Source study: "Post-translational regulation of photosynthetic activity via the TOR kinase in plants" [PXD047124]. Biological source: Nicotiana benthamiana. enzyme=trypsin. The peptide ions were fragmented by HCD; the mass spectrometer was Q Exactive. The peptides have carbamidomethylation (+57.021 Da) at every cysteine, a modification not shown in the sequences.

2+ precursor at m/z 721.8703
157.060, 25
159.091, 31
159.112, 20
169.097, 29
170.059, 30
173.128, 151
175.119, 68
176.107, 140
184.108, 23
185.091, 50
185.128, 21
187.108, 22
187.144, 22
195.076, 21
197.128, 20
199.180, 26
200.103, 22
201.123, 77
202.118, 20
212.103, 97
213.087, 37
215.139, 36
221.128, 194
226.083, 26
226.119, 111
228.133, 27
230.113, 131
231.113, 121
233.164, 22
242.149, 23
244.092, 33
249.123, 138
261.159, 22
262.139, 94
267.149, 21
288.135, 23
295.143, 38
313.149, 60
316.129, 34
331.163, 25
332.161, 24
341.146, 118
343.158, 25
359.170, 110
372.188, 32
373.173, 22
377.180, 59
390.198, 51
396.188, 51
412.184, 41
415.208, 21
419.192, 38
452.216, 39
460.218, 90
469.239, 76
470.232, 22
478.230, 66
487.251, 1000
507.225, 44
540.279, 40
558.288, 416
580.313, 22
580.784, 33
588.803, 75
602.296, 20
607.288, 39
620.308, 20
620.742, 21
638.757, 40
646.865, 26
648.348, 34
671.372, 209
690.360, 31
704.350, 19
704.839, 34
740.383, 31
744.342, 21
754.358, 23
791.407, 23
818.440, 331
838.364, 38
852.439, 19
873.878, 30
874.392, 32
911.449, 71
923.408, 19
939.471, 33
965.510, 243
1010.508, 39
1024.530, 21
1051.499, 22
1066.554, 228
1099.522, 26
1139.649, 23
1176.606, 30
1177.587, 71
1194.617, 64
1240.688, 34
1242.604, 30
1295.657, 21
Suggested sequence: FTQTFFLAPQDK
How sure: 0.99
Mods: none; Chemical formula: C69H99N15O19; Mass error: +1.3 ppm; Cleavages seen: 10 of 11; Observed mass: 1441.726 Da; Order taken from the database: D11-K12
Peak assignments:
262.139 → y2
390.198 → y3
487.251 → y4
558.288 → y5
671.372 → y6
818.440 → y7
965.510 → y8
1066.554 → y9
1194.617 → y10
1295.657 → y11
249.123 → b2
377.180 → b3
478.230 → b4
372.188 → y3-18
373.173 → y3-17
469.239 → y4-18
540.279 → y5-18
1176.606 → y10-18
1177.587 → y10-17
588.803 → y10-18^2+
231.113 → b2-18
359.170 → b3-18
460.218 → b4-18
607.288 → b5-18
754.358 → b6-18
221.128 → a2
169.097 → internal AP
185.128 → internal LA
202.118 → internal TQ-28
212.103 → internal TQ-18
226.119 → internal PQ
230.113 → internal TQ
233.164 → internal FL-28
244.092 → internal QD
261.159 → internal FL
267.149 → internal FF-28
295.143 → internal FF
313.149 → internal TQT-18
331.163 → internal TQT
341.146 → internal PQD
396.188 → internal TFF
412.184 → internal APQD